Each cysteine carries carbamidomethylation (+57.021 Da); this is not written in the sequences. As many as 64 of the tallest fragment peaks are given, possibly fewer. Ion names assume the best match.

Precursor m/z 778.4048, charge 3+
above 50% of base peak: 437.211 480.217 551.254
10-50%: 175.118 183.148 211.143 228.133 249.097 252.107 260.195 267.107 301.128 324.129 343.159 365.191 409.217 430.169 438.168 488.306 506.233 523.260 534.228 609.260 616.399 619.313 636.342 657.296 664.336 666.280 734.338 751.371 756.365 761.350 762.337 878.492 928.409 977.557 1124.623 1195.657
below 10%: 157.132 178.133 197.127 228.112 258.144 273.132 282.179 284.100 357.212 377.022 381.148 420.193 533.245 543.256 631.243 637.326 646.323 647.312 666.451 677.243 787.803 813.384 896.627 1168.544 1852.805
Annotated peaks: y2 260.195, y4 488.306, y5 616.399, y7 878.492, y8 977.557, y9 1124.623, y10 1195.657, b2 301.128, b3 430.169, b4 543.256, b5 657.296, b6 756.365, b7 813.384, b8 928.409, y3-H2O 357.212, a2 273.132, internal PLA 282.179
Peptide matches: {"YHELNVGDPLAFVFDKLDLK": "very strong, 99%"}
PTMs: none | Elemental formula: C110H165N25O31 | Calculated monoisotopic mass: 2332.2103 Da | Intensity explained: 23% | Protein match: Amino acid permease-associated region (Fjoh_2130, A5FI07) | Position in protein: 326-345 | Order not shown by the fragments: Y1-H2, P9-L10, F14-D15, L17-D18, L19-K20

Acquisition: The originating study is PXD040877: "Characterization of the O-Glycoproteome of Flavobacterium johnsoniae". The specimen is from Flavobacterium johnsoniae UW101. Experimental condition: strain: UW101; material: soluble fraction; extract: SDS-PAGE gel bands, trypsin digest. Proteolysis was carried out with trypsin. The mass spectrometer used for acquisition was Orbitrap Fusion Lumos.